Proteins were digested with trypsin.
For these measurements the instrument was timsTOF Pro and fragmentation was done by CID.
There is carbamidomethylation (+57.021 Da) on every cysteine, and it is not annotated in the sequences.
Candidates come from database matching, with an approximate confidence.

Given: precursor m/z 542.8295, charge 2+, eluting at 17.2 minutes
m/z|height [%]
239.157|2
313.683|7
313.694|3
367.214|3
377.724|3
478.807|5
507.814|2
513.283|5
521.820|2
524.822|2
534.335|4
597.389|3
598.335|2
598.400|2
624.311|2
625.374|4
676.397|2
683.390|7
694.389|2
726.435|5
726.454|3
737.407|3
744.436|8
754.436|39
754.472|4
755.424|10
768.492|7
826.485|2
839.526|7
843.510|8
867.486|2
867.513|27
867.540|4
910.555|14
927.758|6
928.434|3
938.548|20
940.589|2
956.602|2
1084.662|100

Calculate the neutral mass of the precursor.
The neutral mass is 1083.644 Da, from (m/z − 1.00728) × 2.

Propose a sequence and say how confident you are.
1) AGIVRQELAK (confident, 99%)

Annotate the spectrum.
b7²⁺ 377.724, y8²⁺ 478.807, int VRQE 513.283, a6 597.389, b6 625.374, y6-H2O 726.435, b7-NH3 737.407, y6 744.436, b7 754.436, y7-NH3 826.485, y7 843.510, b8 867.513, a9 910.555, b9 938.548, y8 956.602, precursor 1084.662

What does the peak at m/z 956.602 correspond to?
Assignment for m/z 956.602: y8, i.e. the last 8 residues (IVRQELAK), charge 1+.

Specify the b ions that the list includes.
b6, b7, b8 and b9.